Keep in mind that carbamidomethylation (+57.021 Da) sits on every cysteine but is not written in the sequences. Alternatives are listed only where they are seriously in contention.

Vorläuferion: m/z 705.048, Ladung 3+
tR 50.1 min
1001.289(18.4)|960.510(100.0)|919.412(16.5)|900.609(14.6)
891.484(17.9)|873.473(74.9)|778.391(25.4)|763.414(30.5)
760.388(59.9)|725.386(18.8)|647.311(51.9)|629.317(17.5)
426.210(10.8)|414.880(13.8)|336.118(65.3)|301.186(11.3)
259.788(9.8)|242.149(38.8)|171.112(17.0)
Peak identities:
ion	m/z
y7	763.414
y8	891.484
b2	171.112
b3	242.149
b7	725.386
y8-H2O	873.473
y11-H2O 2+	629.317
Candidate: VAAIQNQIQQQQSTVESLK (0.90)
Mods: none
Formula: C89H153N27O32
Theoretical neutral mass: 2112.1175 Da
Bond coverage: 5 of 18
From protein: PX domain-containing protein (GSPATT00031564001, A0BS16)
Position in protein: 284-302
Order taken from the database: V1-A2, I4-Q7, I8-Q11, S13-K19

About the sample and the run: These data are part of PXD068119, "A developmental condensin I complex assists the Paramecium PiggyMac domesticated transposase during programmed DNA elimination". Taxon: Paramecium tetraurelia. The peptides result from digestion with trypsin. The data come from timsTOF Pro 2.